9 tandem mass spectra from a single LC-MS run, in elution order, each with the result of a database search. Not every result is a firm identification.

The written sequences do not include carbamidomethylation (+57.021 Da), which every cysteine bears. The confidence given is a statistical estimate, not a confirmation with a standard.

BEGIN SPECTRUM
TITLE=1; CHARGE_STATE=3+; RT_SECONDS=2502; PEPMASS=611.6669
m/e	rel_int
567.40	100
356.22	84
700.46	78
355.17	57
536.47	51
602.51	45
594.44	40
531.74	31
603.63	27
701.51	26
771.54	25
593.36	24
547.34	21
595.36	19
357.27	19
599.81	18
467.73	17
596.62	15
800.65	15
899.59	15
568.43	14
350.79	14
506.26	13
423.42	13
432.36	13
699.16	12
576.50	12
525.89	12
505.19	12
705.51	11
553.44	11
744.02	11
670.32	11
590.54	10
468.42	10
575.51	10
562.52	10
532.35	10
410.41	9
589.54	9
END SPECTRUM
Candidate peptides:
1. PLQAPPTSAAQAPAQGLSK, probability 90%
Precursor mass error: -0.2 ppm
Bonds covered: 9 of 18
Protein match: Protein piccolo (Pclo, Q9QYX7)
Order not fixed by the main ion series: P1-A4, P5-T7, S8-A9, P13-A14, Q15-G16, S18-K19
Fragment annotation: 350.79 y7^2 | 410.41 b4 | 423.42 b9-H2O^2 | 432.36 b9^2 | 531.74 b11^2 | 532.35 y5 | 567.40 b12^2 | 700.46 y7 | 701.51 y7 M+1 | 705.51 b7 | 744.02 b16^2 | 771.54 y8 | 800.65 b17^2 | 899.59 y9

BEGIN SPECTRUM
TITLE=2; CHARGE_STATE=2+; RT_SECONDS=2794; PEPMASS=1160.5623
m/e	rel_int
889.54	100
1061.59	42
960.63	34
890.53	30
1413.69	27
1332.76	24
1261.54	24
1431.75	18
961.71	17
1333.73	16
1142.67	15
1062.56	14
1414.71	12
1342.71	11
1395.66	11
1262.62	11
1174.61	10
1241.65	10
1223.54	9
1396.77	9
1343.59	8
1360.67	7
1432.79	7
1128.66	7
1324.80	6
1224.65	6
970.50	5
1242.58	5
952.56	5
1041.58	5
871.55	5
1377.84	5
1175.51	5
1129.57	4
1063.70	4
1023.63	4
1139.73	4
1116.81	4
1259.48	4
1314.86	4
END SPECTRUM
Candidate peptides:
1. ATSVAEDQSVASLTAPQTEETGK, probability 90%
Precursor mass error: +1.0 ppm
Bonds covered: 4 of 22
Protein match: Microtubule-associated protein 1A (Map1a, Q9QYR6)
Order not fixed by the main ion series: A1-V10, A11-S12, A15-K23
Fragment annotation: 889.54 y8 or b9 | 960.63 y9 | 961.71 y9 M+1 | 970.50 b10-H2O | 1041.58 b11-H2O | 1061.59 y10 | 1062.56 y10 M+1 | 1128.66 b12-H2O | 1174.61 y11 | 1175.51 y11 M+1 | 1241.65 b13-H2O | 1332.76 y13 | 1333.73 y13 M+1 | 1342.71 b14-H2O | 1360.67 b14 | 1413.69 b15-H2O or y14-H2O | 1431.75 y14 or b15

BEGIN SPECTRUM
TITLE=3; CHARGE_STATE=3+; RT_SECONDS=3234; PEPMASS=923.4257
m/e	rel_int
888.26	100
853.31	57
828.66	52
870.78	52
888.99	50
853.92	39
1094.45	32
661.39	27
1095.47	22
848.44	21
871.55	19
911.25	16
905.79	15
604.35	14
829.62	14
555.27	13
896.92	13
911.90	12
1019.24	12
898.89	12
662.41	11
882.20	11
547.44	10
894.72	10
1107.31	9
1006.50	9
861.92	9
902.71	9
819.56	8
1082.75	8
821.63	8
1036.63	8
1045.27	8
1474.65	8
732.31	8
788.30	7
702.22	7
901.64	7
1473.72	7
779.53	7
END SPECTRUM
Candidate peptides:
1. SPVTAVSASETSGDIATVCDSAGGGSDLR via the M+1 peak, probability 90%
Bonds covered: 9 of 28
Order not fixed by the main ion series: S1-V6, S7-I15, T17-V18, C19-D20, G25-R29
Fragment annotation: 547.44 y5 | 555.27 b6 | 604.35 y6 | 661.39 y7 | 662.41 y7 M+1 | 702.22 b15^2 | 732.31 y8 | 819.56 y9 | 828.66 b18-H2O^2 | 901.64 a10 | 1045.27 b22-H2O^2 | 1082.75 b23^2 | 1094.45 y11 | 1095.47 y11 M+1 | 1107.31 y23^2 | 1473.72 b16 | 1474.65 b16 M+1

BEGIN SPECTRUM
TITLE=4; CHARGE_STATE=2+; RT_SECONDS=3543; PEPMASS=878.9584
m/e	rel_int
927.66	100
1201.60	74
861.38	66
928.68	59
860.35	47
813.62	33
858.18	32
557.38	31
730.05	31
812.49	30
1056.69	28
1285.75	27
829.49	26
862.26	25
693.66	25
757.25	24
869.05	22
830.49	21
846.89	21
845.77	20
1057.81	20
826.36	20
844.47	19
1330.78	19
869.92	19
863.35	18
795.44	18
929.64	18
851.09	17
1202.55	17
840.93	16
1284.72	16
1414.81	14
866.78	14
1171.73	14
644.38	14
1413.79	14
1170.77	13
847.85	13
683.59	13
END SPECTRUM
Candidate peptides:
1. GSVVENNEPGELVATLK via the M+1 peak, probability 98%
Bonds covered: 7 of 16
Protein match: Protocadherin Fat 2 (Fat2, Q5F226)
Order not fixed by the main ion series: G1-V3, P9-E11, L12-K17
Fragment annotation: 644.38 y6 | 757.25 y14^2 | 812.49 b8-NH3 or y8-H2O | 829.49 b8 | 927.66 y9 | 928.68 y9 M+1 | 1056.69 y10 | 1057.81 y10 M+1 | 1170.77 y11 | 1284.72 y12 | 1413.79 y13 | 1414.81 y13 M+1

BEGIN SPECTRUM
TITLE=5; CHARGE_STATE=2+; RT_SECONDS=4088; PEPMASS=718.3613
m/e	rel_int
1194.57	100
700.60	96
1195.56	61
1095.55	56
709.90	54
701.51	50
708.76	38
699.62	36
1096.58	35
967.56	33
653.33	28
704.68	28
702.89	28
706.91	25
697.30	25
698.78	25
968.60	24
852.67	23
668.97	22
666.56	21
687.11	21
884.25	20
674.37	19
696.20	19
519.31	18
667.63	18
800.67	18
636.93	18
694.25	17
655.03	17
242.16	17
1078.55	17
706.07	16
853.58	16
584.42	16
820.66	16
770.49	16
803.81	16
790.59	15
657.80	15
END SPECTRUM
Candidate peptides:
1. IQVQDWFSN[+0.9840]GIK, probability 95%
Precursor mass error: -4.4 ppm
Bonds covered: 6 of 11
Protein match: E3 ubiquitin-protein ligase MYCBP2 (Mycbp2, Q7TPH6)
Order not fixed by the main ion series: I1-Q2, S8-K12
Fragment annotation: 242.16 b2 | 519.31 y5 | 584.42 b5 | 666.56 y6 | 770.49 b6 | 852.67 y7 | 853.58 y7 M+1 | 967.56 y8 | 968.60 y8 M+1 | 1078.55 y9-NH3 | 1095.55 y9 | 1096.58 y9 M+1 | 1194.57 y10 | 1195.56 y10 M+1

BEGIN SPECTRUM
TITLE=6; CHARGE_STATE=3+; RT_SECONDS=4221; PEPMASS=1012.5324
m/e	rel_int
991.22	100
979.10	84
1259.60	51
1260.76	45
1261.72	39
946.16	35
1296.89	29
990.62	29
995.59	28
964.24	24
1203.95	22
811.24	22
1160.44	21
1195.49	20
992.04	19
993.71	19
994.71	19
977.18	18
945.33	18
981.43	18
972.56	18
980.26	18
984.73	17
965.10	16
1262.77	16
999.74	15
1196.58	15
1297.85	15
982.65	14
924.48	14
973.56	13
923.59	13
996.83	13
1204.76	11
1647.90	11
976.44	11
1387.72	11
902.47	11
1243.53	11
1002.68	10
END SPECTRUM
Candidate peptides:
1. TVLQADSPQ[+0.9840]HDVEILKPVNM[+15.9949]LLCIQR via the M+1 peak, probability 60%
2. TVLQADSPQHDVEILKPVNM[+15.9949]LLCIQR via the M+2 peak, probability 15%
3. TVLQ[+0.9840]ADSPQHDVEILKPVNM[+15.9949]LLCIQR via the M+1 peak, probability 5%
4. TVLQADSPQHDVEILKPVN[+0.9840]M[+15.9949]LLCIQR via the M+1 peak, probability 5%
Protein match: Intermembrane lipid transfer protein VPS13C (Vps13c, Q8BX70)
Fragment annotation (best match): 924.48 b9-NH3 | 979.10 y16^2 | 1160.44 y19^2 | 1203.95 y20^2 | 1259.60 y10 | 1260.76 y10 M+1 | 1387.72 y11 | 1647.90 b15

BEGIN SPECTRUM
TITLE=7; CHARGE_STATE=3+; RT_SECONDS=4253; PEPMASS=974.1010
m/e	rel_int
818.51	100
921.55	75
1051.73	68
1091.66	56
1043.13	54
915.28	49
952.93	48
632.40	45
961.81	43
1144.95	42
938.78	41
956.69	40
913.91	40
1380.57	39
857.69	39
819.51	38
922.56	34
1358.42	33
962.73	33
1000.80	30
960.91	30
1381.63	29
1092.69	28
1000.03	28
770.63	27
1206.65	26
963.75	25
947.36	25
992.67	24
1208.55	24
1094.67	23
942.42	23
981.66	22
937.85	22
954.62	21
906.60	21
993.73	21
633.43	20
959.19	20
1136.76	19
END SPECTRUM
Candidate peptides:
1. DGIHNVEGVAVDWM[+15.9949]GDNLYWTDDGPK via the M+1 peak, probability 65%
2. DGIHN[+0.9840]VEGVAVDWM[+15.9949]GDNLYWTDDGPK, probability 10%
3. DGIHNVEGVAVDWM[+15.9949]GDN[+0.9840]LYWTDDGPK, probability 10%
Protein match: Prolow-density lipoprotein receptor-related protein 1 (Lrp1, Q91ZX7)
Fragment annotation (best match): 632.40 y6 | 633.43 y6 M+1 | 770.63 b14^2 | 818.51 y7 | 819.51 y7 M+1 | 857.69 y14^2 | 915.28 y15^2 | 921.55 b9 | 922.56 b9 M+1 | 981.66 y8 | 992.67 b10 | 1000.03 y17^2 | 1051.73 b19^2 | 1091.66 b11 | 1092.69 b11 M+1 | 1094.67 y9 | 1144.95 b20^2 | 1206.65 b12 | 1208.55 y10 | 1380.57 y12 | 1381.63 y12 M+1

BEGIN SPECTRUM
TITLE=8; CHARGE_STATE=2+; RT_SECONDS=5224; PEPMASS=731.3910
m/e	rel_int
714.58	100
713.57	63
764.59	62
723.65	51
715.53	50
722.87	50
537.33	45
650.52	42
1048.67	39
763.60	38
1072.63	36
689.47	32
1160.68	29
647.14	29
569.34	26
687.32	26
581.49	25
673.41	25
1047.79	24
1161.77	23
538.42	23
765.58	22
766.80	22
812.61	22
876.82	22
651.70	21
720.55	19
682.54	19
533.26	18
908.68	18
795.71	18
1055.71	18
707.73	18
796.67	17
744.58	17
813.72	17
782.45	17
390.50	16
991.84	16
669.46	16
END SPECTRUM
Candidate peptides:
1. WDLGNLLLFN[+0.9840]GAK, probability 90%
Precursor mass error: +0.7 ppm
Bonds covered: 7 of 12
Protein match: Lysosomal-trafficking regulator (Lyst, P97412)
Order not fixed by the main ion series: W1-D2, G4-N5, N10-K13
Fragment annotation: 390.50 y4 | 537.33 y5 | 569.34 b5-NH3 | 650.52 y6 | 651.70 y6 M+1 | 682.54 b6-NH3 | 722.87 prec-H2O^2 | 763.60 y7 | 812.61 b7 | 876.82 y8 | 908.68 b8-NH3 | 1047.79 y10 | 1055.71 b9-NH3 | 1072.63 b9 | 1160.68 y11 | 1161.77 y11 M+1

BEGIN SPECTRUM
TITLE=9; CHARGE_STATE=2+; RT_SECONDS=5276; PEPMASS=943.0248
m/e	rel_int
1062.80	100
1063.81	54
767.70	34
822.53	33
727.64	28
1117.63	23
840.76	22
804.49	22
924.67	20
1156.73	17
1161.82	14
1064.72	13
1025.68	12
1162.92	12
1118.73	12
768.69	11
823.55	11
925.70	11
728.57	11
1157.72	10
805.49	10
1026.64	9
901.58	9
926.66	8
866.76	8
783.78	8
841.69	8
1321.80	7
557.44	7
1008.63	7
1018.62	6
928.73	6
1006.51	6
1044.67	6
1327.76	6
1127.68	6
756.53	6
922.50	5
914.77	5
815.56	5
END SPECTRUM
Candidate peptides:
1. GFGGPFCVPVVPLPSILK via the M+1 peak, probability 90%
Bonds covered: 8 of 17
Protein match: Reelin (Reln, Q60841)
Order not fixed by the main ion series: G1-F2, P5-F6, P9-V10, P12-L13, P14-K18
Fragment annotation: 557.44 y5 | 767.70 y7 | 768.69 y7 M+1 | 783.78 y14^2 | 804.49 b8-H2O | 805.49 b8-H2O M+1 | 822.53 b8 | 823.55 b8 M+1 | 840.76 y16^2 | 866.76 y8 | 901.58 b9-H2O | 1018.62 b10 | 1044.67 y10-H2O | 1062.80 y10 | 1063.81 y10 M+1 | 1117.63 b11 | 1118.73 b11 M+1 | 1161.82 y11 | 1162.92 y11 M+1 | 1321.80 y12 | 1327.76 b13

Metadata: The sample derives from Mus musculus. Conditions of this sample: run type: fraction series; material: brain; extract: whole proteome, in-gel tryptic digest; fraction: 1. The digestion used trypsin. Acquisition details: instrument LTQ Orbitrap, fragmentation CID. MS2 resolution: low (0.5 m/z tolerance).